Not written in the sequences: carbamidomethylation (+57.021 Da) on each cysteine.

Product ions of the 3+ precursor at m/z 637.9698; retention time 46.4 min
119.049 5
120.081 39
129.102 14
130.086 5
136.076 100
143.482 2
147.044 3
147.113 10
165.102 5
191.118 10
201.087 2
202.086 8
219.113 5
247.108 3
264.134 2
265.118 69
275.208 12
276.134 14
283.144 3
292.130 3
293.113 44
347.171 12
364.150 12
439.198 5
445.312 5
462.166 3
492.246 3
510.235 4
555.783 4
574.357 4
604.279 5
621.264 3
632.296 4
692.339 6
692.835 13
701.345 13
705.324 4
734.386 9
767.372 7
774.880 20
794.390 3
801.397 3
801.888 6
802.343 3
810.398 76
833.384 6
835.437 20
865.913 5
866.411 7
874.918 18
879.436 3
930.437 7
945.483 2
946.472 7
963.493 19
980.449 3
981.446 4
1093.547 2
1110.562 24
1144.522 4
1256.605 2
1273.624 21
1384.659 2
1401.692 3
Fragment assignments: y1 at 147.113 | y2 at 275.208 | y4 at 445.312 | y5 at 574.357 | y6 at 734.386 | y7 at 835.437 | y8 at 963.493 | y9 at 1110.562 | y9++ at 555.783 | y10 at 1273.624 | y11 at 1401.692 | y11++ at 701.345 | y12++ at 774.880 | y13++ at 810.398 | y14++ at 874.918 | b2 at 293.113 | b3 at 364.150 | b6 at 802.343 | y1-H2O at 129.102 | y1-NH3 at 130.086 | y8-H2O at 945.483 | y8-NH3 at 946.472 | y10-NH3 at 1256.605 | y11-NH3 at 1384.659 | y11-H2O++ at 692.339 | y11-NH3++ at 692.835 | y13-H2O++ at 801.397 | y13-NH3++ at 801.888 | y14-H2O++ at 865.913 | y14-NH3++ at 866.411 | b5-H2O at 621.264 | a2 at 265.118 | prec-NH3+++ at 632.296 | internal AF-CO at 191.118 | internal EA at 201.087 | internal AF at 219.113 | internal QY-CO at 264.134 | internal FQ at 276.134 | internal QY at 292.130 | internal AFQ at 347.171 | internal FQY at 439.198 | internal TCEA at 462.166 | internal AFQY at 510.235 | imm. F at 120.081 | imm. Y at 136.076
Likeliest peptide: YEAFQYFQTCEAVKK (confidence 99%)
Formula: C88H126N20O26S | Intensity explained: 89% | Bonds covered: 13 of 14 | Protein match: Mitotic chromosome and X-chromosome-associated protein mix-1 (mix-1, Q09591) | Position in protein: 235-249 | Observed mass: 1910.888 Da

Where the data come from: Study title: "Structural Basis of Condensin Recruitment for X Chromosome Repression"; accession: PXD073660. The material is from Caenorhabditis elegans. Sample conditions: treatment: BS3 cross-linking; dose: 0.5 mM BS3; extract: in-gel trypsin digest of cross-linked bands. Proteins were subjected to digestion with trypsin. MS used: Orbitrap Ascend.